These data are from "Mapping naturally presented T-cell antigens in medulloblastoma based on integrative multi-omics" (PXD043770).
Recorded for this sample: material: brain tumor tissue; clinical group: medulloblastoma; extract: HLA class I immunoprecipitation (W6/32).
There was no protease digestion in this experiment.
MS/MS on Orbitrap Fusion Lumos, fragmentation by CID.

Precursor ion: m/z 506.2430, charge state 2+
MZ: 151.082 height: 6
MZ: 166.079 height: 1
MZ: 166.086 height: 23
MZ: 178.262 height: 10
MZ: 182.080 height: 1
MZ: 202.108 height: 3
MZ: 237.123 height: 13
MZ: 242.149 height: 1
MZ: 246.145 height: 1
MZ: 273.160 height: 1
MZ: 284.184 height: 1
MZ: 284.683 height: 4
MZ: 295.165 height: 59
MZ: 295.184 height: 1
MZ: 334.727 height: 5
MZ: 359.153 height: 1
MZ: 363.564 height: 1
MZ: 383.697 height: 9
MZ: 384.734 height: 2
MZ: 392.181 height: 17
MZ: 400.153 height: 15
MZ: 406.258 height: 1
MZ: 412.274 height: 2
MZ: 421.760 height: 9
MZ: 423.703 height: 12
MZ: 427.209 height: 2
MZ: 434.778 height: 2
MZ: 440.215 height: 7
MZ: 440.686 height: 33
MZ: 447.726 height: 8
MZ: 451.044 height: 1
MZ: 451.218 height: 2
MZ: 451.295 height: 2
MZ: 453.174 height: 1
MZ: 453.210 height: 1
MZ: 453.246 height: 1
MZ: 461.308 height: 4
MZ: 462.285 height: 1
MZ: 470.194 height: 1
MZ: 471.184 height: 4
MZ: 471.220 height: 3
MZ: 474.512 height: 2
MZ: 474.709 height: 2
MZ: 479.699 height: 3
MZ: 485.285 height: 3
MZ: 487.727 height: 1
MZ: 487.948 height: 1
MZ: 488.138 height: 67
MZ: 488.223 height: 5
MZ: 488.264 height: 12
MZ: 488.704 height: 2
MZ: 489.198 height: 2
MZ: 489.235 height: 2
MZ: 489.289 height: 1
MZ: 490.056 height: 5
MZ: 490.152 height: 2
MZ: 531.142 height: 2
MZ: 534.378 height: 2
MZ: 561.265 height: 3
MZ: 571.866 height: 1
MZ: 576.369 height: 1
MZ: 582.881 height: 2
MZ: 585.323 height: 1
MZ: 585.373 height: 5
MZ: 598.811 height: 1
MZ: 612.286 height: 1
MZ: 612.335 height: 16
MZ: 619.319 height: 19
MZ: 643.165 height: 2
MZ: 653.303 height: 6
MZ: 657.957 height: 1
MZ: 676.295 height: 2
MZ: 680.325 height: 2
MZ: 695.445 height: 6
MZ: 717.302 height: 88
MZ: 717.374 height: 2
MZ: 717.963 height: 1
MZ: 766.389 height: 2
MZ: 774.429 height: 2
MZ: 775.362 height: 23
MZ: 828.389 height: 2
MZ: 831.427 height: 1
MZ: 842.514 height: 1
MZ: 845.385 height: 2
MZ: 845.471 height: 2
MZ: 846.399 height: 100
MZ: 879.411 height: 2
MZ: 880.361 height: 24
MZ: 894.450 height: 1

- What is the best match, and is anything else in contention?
  1. YPATGADVAF (confidence 0.98)

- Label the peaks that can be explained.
  y_1 (166.086) | y_2 (237.123) | y_4 (451.218) | b_6 (561.265) | b_7 (676.295) | y_7 (680.325) | b_8 (775.362) | b_9-18 (828.389) | b_9 (846.399)

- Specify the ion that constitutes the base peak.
  At m/z 846.399: b_9, corresponding to the first 9 residues (YPATGADVA), charge 1+.

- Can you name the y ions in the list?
  y1, y2, y4 and y7.

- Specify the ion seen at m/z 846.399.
  The identity of the m/z 846.399 peak is b_9: the first 9 residues (YPATGADVA), charge 1+.

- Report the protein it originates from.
  Protein YIF1A (YIF1A, O95070), residues 40 to 49.